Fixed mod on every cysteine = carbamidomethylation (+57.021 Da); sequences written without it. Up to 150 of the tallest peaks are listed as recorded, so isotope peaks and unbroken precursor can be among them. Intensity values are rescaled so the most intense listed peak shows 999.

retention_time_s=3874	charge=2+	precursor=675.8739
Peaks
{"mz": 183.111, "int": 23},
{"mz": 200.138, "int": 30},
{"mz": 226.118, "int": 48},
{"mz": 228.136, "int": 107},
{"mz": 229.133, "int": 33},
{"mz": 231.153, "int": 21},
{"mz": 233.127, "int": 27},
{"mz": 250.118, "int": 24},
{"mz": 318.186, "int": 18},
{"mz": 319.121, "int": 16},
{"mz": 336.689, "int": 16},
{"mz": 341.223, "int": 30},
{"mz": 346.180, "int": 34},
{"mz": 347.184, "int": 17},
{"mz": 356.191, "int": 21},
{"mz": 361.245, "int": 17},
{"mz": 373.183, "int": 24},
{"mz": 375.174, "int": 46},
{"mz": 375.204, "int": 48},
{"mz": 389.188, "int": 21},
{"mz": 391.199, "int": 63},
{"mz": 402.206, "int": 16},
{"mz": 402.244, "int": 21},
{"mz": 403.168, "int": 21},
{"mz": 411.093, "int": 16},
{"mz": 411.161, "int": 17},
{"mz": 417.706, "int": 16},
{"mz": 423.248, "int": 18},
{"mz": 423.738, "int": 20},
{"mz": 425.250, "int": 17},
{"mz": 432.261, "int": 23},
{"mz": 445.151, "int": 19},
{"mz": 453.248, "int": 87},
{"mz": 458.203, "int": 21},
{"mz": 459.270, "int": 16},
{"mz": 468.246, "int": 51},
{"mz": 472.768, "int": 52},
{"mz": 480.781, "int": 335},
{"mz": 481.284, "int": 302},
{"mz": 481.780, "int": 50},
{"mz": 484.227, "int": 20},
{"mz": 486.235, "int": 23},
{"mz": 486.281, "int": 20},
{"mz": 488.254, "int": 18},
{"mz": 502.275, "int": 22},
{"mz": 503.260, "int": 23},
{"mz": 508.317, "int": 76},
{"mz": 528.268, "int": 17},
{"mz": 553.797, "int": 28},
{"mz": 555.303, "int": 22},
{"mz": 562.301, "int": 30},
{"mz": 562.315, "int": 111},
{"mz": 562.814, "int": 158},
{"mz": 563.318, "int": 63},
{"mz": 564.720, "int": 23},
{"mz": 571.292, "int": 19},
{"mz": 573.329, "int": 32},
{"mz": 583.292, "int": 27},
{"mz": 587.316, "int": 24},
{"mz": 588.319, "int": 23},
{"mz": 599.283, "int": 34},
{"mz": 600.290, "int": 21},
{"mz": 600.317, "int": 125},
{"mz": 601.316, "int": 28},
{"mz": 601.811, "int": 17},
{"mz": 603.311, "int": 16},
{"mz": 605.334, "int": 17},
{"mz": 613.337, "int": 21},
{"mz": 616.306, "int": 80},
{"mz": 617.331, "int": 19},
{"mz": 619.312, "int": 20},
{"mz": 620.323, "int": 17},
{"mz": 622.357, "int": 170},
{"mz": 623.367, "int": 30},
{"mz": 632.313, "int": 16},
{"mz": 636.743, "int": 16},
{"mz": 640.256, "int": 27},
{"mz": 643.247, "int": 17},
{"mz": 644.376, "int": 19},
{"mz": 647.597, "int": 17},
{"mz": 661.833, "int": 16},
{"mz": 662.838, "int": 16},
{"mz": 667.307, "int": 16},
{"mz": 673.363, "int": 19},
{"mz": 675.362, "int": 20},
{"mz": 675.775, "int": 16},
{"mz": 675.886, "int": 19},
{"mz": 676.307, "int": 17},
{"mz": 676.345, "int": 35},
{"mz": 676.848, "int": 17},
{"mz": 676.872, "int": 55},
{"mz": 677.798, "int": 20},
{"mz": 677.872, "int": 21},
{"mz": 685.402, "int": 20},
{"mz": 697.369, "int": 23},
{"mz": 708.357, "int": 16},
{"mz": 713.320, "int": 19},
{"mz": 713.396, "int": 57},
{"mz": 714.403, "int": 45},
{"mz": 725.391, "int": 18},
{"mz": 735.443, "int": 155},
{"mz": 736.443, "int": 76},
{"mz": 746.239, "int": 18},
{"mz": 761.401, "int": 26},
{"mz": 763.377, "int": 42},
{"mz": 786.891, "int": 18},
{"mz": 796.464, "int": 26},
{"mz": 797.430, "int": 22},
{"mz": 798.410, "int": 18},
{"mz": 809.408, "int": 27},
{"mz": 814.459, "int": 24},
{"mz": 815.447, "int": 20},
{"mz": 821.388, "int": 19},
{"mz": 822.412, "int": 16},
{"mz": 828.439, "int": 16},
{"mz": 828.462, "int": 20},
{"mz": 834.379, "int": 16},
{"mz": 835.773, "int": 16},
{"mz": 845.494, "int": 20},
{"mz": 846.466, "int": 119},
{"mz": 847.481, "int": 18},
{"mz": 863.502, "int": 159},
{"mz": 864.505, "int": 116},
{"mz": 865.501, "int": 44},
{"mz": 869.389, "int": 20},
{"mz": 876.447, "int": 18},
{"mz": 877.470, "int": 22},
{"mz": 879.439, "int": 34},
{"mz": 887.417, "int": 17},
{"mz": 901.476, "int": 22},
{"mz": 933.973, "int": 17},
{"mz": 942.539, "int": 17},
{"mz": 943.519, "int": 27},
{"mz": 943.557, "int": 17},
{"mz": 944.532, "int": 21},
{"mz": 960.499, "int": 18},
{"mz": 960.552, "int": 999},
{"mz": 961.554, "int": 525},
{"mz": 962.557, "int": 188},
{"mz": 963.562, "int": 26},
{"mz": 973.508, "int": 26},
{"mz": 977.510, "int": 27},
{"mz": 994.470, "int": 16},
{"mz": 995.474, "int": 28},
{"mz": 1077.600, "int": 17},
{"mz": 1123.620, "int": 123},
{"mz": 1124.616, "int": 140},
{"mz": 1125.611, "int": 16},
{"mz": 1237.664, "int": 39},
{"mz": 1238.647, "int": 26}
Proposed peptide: LNYPQINFITK
Est. probability: 0.99
Other possibilities: none close
Modifications: none | Theoretical neutral mass: 1349.7343 Da | Share of listed intensity explained: 66% | Cleavages seen: 8 of 10 | Neutral mass: 1349.733 Da | Order not fixed by the main ion series: I9-K11
Ion assignments:
200.138 → a_2
226.118 → internal-PQ
228.136 → b_2
356.191 → internal-QIN
361.245 → y_3
373.183 → b_3-H2O
375.204 → internal-INF
391.199 → b_3
423.248 → y_7-H2O^2+
423.738 → y_7-NH3^2+
432.261 → y_7^2+
453.248 → internal-PQIN
480.781 → y_8^2+
481.284 → y_8^2+ 13C
488.254 → b_4
503.260 → internal-QINF
508.317 → y_4
553.797 → y_9-NH3^2+
562.315 → y_9^2+
588.319 → a_5
599.283 → b_5-NH3
600.290 → b_5-NH3 13C
600.317 → internal-PQINF
601.316 → internal-PQINF 13C
605.334 → y_5-NH3
616.306 → b_5
622.357 → y_5
713.396 → internal-PQINFI
714.403 → internal-PQINFI 13C
735.443 → y_6
736.443 → y_6 13C
845.494 → y_7-H2O
846.466 → y_7-NH3
863.502 → y_7
864.505 → y_7 13C
865.501 → y_7 13C2
942.539 → y_8-H2O
943.519 → y_8-NH3
960.552 → y_8
961.554 → y_8 13C
962.557 → y_8 13C2
963.562 → y_8 13C3
1123.620 → y_9
1124.616 → y_9 13C
1125.611 → y_9 13C2
1237.664 → y_10

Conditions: The analysed material came from Adineta vaga. Sample details: material: whole animal soluble protein extract. Digest: trypsin. The spectra were recorded on timsTOF Pro.